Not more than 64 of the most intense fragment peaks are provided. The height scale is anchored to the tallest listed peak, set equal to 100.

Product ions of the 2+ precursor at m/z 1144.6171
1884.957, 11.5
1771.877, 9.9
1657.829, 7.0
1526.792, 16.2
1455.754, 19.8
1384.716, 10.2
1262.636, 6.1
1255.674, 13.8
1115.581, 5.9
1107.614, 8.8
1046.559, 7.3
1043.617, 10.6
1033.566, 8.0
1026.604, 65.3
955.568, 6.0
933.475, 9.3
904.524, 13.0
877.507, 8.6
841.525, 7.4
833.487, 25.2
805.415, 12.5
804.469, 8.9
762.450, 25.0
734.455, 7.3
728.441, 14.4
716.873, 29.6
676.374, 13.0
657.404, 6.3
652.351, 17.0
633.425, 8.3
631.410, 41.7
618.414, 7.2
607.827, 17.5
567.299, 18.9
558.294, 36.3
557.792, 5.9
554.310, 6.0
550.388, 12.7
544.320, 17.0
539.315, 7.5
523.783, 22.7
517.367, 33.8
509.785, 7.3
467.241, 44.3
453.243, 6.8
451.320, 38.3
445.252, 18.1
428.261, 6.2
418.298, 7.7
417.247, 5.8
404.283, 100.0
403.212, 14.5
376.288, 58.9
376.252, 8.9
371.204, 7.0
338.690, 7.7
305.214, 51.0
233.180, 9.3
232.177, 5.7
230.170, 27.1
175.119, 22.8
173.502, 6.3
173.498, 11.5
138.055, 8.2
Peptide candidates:
- [TMTpro]-VLNMAAENDANIAIVGNVR, 99%
Formula: C91[13C]7H167N27[15N]2O31S | Matched intensity: 56% | Backbone bonds with an ion: 15 of 18 | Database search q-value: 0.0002 | Protein match: Neurexin-1 (Nrxn1, Q63372) | Taxon: Rattus norvegicus | Order taken from the database: N8-D9, G16-V18
Fragment matches: [(175.119, "y1"), (445.252, "y4"), (544.320, "y5"), (657.404, "y6"), (728.441, "y7"), (841.525, "y8"), (955.568, "y9"), (1026.604, "y10"), (1255.674, "y12"), (1384.716, "y13"), (1455.754, "y14"), (1526.792, "y15"), (1657.829, "y16"), (1771.877, "y17"), (1884.957, "y18"), (404.283, "b1"), (517.367, "b2"), (631.410, "b3"), (762.450, "b4"), (833.487, "b5"), (904.524, "b6"), (1033.566, "b7"), (1262.636, "b9"), (371.204, "y3-NH3"), (376.288, "a1"), (734.455, "a4"), (305.214, "intact tag")]

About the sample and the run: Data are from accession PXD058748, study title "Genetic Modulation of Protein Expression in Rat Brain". The sample was taken from Rattus norvegicus. Conditions of this sample: material: whole brain. Protease used: trypsin. Which instrument and fragmentation? Orbitrap Fusion and HCD.